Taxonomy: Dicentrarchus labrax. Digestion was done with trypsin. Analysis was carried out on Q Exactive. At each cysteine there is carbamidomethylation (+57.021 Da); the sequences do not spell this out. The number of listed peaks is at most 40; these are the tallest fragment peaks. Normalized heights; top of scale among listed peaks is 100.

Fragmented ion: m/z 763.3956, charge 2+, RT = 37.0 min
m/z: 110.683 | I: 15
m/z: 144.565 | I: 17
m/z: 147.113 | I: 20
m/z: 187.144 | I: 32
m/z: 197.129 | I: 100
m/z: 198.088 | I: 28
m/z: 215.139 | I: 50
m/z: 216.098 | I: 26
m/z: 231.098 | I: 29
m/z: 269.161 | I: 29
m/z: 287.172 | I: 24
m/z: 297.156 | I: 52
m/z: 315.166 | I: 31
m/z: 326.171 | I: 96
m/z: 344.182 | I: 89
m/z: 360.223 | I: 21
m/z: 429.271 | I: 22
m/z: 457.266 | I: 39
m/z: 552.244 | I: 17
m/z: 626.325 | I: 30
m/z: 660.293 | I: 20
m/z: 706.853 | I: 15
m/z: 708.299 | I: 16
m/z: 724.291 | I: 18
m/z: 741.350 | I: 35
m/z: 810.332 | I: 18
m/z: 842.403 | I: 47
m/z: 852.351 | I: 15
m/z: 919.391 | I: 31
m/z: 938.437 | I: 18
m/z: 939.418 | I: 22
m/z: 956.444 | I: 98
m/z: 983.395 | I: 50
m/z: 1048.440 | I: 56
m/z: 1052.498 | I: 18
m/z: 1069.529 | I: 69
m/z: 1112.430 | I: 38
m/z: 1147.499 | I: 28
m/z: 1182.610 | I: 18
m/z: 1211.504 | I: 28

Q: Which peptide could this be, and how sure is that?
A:
- LTEIINTDHENVK, probability 99%

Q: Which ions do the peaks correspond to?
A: y1 at 147.113; a2 at 187.144; b2-H2O at 197.129; b2 at 215.139; internal TE at 231.098; b3-H2O at 326.171; b3 at 344.182; y3 at 360.223; a4 at 429.271; b4 at 457.266; y5 at 626.325; y12^2+ at 706.853; y6 at 741.350; y7 at 842.403; y8-H2O at 938.437; y8-NH3 at 939.418; y8 at 956.444; y9-NH3 at 1052.498; y9 at 1069.529; y10 at 1182.610
Probable second peptide in the scan: AGSVVEMQGDEM(+15.99)TR [z=2] - b3 at 216.098; b4 at 315.166; y4 at 552.244; y6 at 724.291; y7 at 852.351; y8 at 983.395; y9 at 1112.430; y10 at 1211.504